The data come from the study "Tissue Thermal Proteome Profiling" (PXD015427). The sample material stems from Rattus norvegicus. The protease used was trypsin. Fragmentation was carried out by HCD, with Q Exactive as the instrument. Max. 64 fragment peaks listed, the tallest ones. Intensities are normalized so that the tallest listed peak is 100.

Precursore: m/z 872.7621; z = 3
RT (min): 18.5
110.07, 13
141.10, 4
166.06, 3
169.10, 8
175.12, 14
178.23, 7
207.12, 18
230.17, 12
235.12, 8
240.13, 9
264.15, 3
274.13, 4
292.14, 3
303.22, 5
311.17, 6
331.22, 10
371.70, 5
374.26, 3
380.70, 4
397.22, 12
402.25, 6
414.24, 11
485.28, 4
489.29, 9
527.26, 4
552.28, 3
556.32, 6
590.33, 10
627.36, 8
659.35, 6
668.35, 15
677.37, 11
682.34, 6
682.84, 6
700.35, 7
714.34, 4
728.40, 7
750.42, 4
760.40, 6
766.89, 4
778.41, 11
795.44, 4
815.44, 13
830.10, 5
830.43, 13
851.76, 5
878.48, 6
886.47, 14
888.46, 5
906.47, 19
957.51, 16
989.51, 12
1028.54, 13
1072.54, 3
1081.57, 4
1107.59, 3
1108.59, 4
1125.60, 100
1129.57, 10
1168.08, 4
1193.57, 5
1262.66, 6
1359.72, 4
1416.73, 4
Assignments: 175.12: y1 +R, 414.24: y4 +PAA, 485.28: y5 +A, 556.32: y6 +A, 627.36: y7 +A, 728.40: y8 +T, 815.44: y9 +S, 886.47: y10 +A, 957.51: y11 +A, 1028.54: y12 +A, 1125.60: y13 +P, 1262.66: y14 +H, 1359.72: y15 +P, 1416.73: y16 +G, 331.22: b1 +[+229.1629]-T, 402.25: b2 +A, 489.29: b3 +S, 590.33: b4 +T, 677.37: b5 +S, 778.41: b6 +T, 906.47: b7 +Q, 397.22: y4-NH3, 1107.59: y13-H2O, 659.35: b5-H2O, 760.40: b6-H2O, 888.46: b7-H2O, 989.51: b8-CH4SO, 1193.57: b10-CH4SO, 303.22: a1, 374.26: a2, 750.42: a6, 878.48: a7, 141.10: internal PA-CO, 169.10: internal PA, 207.12: internal PH-CO, 235.12: internal PH, 240.13: internal PAA, 292.14: internal GPH, 311.17: internal PAAA, 110.07: imm. H, 230.17: intact tag, 1108.59: y13-H2O isotope
What it could be:
1) [+229.1629]-TASTSTQM[+15.9949]M[+15.9949]GPHPAAASTAAAPAAR (prob. 0.99)
Formula: C104[13C]4H179N32[15N]O38S2 | Calculated monoisotopic mass: 2615.2635 Da | Bond coverage: 21 of 24 | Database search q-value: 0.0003 | Measured neutral mass: 2615.264 Da | Order not fixed by the main ion series: P22-A24